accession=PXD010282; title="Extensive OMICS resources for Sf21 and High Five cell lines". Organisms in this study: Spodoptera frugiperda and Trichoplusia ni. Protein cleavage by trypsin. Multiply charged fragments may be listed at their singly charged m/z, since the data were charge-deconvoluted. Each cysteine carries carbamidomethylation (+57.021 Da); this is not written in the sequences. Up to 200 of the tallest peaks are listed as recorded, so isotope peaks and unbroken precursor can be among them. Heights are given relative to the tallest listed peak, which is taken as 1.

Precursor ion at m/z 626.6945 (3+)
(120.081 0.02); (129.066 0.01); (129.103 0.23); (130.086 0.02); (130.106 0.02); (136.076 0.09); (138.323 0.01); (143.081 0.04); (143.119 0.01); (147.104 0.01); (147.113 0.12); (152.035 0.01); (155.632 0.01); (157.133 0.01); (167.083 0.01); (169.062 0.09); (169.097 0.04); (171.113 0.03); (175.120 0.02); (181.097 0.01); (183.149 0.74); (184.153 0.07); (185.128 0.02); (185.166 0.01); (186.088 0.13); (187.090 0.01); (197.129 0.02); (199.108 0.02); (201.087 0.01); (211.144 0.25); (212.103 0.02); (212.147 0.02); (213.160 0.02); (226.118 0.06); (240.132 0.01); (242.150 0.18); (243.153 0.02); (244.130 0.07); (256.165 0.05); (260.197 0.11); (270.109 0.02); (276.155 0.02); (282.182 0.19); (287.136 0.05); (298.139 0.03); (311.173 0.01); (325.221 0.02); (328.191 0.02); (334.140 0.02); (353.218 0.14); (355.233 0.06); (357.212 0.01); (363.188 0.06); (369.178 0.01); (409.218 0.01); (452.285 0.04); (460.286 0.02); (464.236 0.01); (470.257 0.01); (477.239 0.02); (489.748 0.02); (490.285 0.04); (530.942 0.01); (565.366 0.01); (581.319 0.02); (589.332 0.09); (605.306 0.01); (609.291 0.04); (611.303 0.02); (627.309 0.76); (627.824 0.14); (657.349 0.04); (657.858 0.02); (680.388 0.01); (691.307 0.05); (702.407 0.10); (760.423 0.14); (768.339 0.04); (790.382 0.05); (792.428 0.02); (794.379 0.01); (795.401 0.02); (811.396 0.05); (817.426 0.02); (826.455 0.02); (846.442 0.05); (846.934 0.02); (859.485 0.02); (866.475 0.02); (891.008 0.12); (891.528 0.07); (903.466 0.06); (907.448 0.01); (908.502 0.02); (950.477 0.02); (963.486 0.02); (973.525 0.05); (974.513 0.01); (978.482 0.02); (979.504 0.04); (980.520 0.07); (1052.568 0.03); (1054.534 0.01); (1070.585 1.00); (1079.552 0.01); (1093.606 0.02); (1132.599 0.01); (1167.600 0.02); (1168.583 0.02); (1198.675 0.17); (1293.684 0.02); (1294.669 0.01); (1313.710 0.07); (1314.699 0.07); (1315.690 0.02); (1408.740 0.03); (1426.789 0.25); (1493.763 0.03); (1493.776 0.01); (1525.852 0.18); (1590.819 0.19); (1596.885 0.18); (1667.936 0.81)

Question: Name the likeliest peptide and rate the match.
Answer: PIAAVLDKPNVGNVTEIK
How sure: 99%
Next best: none in contention

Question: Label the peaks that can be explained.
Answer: 129.10 y1-H2O, 130.09 y1-NH3, 130.11 y1-H2O+i, 143.08 int(AA), 143.12 int(AV-CO), 147.11 y1, 157.13 int(IA-CO), 171.11 int(AV), 183.15 a2, 184.15 a2+i, 185.13 int(IA), 185.17 int(VL-CO), 211.14 b2, 212.10 int(PN), 212.15 b2+i, 213.16 int(VL), 242.15 int(AAV), 243.15 int(AAV)+i, 244.13 int(DK), 256.17 int(IAA), 260.20 y2, 282.18 b3, 311.17 int(PNV), 325.22 a4, 353.22 b4, 355.23 int(IAAV), 357.21 int(LDK), 452.29 b5, 490.29 y4, 565.37 b6, 657.35 y12^2, 680.39 b7, 760.42 y7, 859.49 y8, 866.48 b17^2, 891.01 y17^2, 973.53 y9, 1052.57 y10-H2O, 1070.59 y10, 1198.68 y11, 1313.71 y12, 1426.79 y13, 1525.85 y14, 1596.89 y15, 1667.94 y16

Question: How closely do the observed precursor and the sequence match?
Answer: Theory gives m/z 626.6947; the error is then -0.3 ppm.

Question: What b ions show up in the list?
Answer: b2, b3, b4, b5, b6, b7 and b17.